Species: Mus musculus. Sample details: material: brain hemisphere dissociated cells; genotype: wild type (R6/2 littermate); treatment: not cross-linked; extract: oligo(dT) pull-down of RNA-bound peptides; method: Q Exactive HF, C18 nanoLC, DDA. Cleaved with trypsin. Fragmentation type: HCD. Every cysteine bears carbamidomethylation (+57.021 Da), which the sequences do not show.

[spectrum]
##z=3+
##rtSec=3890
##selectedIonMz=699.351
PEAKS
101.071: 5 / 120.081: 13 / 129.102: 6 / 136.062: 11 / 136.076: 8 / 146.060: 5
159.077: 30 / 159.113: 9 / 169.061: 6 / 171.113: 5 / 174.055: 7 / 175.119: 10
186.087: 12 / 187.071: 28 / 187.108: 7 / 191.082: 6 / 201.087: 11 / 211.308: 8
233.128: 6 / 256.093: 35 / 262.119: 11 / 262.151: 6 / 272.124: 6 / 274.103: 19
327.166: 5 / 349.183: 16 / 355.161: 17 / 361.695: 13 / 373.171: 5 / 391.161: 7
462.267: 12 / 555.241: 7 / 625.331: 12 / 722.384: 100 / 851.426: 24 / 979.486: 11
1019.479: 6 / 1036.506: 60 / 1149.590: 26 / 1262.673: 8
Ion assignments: 175.12 -> y1 +R | 262.15 -> y2 +S | 349.18 -> y3 +S | 462.27 -> y4 +L | 625.33 -> y5 +Y | 722.38 -> y6 +P | 361.70 -> y6++ | 851.43 -> y7 +E | 979.49 -> y8 +Q | 1036.51 -> y9 +G | 1149.59 -> y10 +L | 1262.67 -> y11 +L | 187.07 -> b2 +DA | 274.10 -> b3 +S | 373.17 -> b4 +V | 1019.48 -> y9-NH3 | 169.06 -> b2-H2O | 256.09 -> b3-H2O | 355.16 -> b4-H2O | 555.24 -> b6-H2O | 159.08 -> a2 | 159.11 -> int(SV-CO) | 171.11 -> int(VA) | 186.09 -> int(GQ) | 187.11 -> int(SV) | 201.09 -> int(AE) | 262.12 -> int(AW[Trp->Kynurenin]) | 272.12 -> int(AEA) | 391.16 -> int(EAW[Trp->Kynurenin]) | 101.07 -> imm. Q | 136.08 -> imm. Y
Plausible peptides:
  DASVAEAW[Trp->Kynurenin]LLGQEPYLSSR 85%
  another sequence or form 15%
Modifications: oxidation to kynurenine on W8 | Molecular formula: C92H142N24O32 | Explained intensity: 89% | Bond coverage: 14 of 18 | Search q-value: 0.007 | Species: Mus musculus | Observed mass: 2095.031 Da | Order taken from the database: D1-A2, A5-W8